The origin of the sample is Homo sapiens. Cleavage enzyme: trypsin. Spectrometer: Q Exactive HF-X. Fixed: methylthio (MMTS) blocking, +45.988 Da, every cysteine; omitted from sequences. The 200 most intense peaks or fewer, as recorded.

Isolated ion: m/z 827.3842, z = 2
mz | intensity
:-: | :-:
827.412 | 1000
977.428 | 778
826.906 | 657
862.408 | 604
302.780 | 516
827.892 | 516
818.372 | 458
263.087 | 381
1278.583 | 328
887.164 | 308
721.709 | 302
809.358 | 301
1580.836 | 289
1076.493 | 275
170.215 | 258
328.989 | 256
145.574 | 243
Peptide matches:
#1 CILTTVDPDTGVMSR (prob. 0.90)
Theoretical neutral mass: 1652.7572 Da
Cleavages seen: 5 of 14
Protein's organism: Homo sapiens
Measured neutral mass: 1652.754 Da
Fragment assignments: [(977.43, "y9"), (862.41, "y8"), (818.37, "precursor-H2O++"), (263.09, "b2"), (1278.58, "y12"), (1076.49, "y10")]